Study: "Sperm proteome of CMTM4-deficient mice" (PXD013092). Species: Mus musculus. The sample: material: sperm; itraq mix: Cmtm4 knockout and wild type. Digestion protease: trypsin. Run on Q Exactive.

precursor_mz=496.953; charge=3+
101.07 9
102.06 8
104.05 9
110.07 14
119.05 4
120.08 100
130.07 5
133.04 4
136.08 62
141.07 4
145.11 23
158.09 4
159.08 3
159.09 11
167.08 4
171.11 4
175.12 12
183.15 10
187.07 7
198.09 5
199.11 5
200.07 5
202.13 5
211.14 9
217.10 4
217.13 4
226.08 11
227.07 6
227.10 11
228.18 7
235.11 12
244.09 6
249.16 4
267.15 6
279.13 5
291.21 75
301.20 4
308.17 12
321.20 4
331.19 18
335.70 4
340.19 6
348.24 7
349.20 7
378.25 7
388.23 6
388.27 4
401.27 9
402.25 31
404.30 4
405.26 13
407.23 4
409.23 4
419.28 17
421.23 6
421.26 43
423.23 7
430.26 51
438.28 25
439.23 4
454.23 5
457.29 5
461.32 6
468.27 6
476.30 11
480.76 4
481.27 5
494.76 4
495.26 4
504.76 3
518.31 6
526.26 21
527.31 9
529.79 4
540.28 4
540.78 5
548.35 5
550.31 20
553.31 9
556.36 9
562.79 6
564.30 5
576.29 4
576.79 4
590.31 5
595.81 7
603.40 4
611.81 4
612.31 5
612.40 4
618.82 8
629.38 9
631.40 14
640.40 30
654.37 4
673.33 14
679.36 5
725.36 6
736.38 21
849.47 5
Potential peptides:
1) [iTRAQ4plex]-WVPILGEMQK[iTRAQ4plex] [very high]
Matched intensity: 34%
Cleavages seen: 9 of 9
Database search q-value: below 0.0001
Protein match: Golgi associated RAB2 interactor family member 5B (Garin5b, L7N480)
Position in protein: 24-33
Organism: Mus musculus
Neutral mass: 1487.837 Da
Fragment ions:
- immonium Q, 101.07
- immonium E, 102.06
- immonium M, 104.05
- whole tag, 145.11
- immonium W, 159.09
- y3-NH3++, 267.15
- y1, 291.21
- b1, 331.19
- y4++, 340.19
- y2-H2O, 401.27
- y2-NH3, 402.25
- y2, 419.28
- b2, 430.26
- b3, 527.31
- y3, 550.31
- a4, 612.40
- b4, 640.40
- y4, 679.36
- y5, 736.38
- y6, 849.47